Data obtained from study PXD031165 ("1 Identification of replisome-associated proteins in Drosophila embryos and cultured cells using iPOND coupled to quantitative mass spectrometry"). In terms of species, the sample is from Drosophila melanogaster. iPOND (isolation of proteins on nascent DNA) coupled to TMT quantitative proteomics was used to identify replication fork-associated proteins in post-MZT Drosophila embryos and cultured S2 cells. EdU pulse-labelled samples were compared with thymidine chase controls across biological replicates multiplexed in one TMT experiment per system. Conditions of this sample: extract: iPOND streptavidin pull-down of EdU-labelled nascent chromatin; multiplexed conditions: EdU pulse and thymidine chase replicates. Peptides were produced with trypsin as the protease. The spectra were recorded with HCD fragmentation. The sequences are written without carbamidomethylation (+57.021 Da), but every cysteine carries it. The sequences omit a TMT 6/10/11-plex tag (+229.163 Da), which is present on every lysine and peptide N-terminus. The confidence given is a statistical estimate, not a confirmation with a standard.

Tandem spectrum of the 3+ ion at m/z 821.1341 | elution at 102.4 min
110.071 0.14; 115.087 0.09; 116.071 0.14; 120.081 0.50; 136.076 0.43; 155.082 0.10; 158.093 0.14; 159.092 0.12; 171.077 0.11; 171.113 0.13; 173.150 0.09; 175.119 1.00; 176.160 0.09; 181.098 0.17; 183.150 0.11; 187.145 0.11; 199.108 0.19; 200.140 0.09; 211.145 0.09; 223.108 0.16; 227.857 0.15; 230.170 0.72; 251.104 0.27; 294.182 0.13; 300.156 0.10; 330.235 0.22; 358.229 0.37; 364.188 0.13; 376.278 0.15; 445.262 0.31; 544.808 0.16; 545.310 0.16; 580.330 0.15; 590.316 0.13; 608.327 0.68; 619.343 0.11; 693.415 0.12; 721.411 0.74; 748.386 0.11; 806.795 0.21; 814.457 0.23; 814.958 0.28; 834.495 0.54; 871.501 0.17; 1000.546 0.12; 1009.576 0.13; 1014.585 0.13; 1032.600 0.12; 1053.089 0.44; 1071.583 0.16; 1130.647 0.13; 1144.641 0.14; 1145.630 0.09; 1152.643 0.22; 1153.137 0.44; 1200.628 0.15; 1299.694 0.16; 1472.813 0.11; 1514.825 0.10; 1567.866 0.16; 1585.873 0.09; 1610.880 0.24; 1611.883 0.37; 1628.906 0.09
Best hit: QSYILPTIVEALRETITER, high
Elemental formula: C107[13C]4H186N27[15N]O34 | Error: +0.6 ppm | Matched intensity: 68% | Bond coverage: 10 of 18 | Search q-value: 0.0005 | Measured neutral mass: 2460.380 Da
Assigned peaks:
110.071 0.14 = ?; 115.087 0.09 = ?; 116.071 0.14 = ?; 120.081 0.50 = ?; 136.076 0.43 = imm Y; 155.082 0.10 = ?; 158.093 0.14 = y1-NH3; 159.092 0.12 = ?; 171.077 0.11 = ?; 171.113 0.13 = int. PT-CO; 173.150 0.09 = ?; 175.119 1.00 = y1; 176.160 0.09 = ?; 181.098 0.17 = int. PT-H2O; 183.150 0.11 = int. LP-CO; 187.145 0.11 = ?; 199.108 0.19 = int. PT; 200.140 0.09 = ?; 211.145 0.09 = int. LP; 223.108 0.16 = int. SY-CO; 227.857 0.15 = ?; 230.170 0.72 = cleaved tag; 251.104 0.27 = int. SY; 294.182 0.13 = ?; 300.156 0.10 = int. VEA; 330.235 0.22 = a1; 358.229 0.37 = b1; 364.188 0.13 = int. SYI; 376.278 0.15 = ?; 445.262 0.31 = b2; 544.808 0.16 = y9++; 545.310 0.16 = y9++ isotope; 580.330 0.15 = a3; 590.316 0.13 = b3-H2O; 608.327 0.68 = b3; 619.343 0.11 = y5; 693.415 0.12 = a4; 721.411 0.74 = b4; 748.386 0.11 = y6; 806.795 0.21 = ?; 814.457 0.23 = y14++; 814.958 0.28 = y14++ isotope; 834.495 0.54 = b5; 871.501 0.17 = ?; 1000.546 0.12 = y8-NH3; 1009.576 0.13 = ?; 1014.585 0.13 = b7-H2O; 1032.600 0.12 = b7; 1053.089 0.44 = ?; 1071.583 0.16 = y9-NH3; 1130.647 0.13 = ?; 1144.641 0.14 = ?; 1145.630 0.09 = ?; 1152.643 0.22 = ?; 1153.137 0.44 = ?; 1200.628 0.15 = y10-NH3; 1299.694 0.16 = y11-NH3; 1472.813 0.11 = ?; 1514.825 0.10 = ?; 1567.866 0.16 = ?; 1585.873 0.09 = ?; 1610.880 0.24 = y14-NH3; 1611.883 0.37 = y14-NH3 isotope; 1628.906 0.09 = ?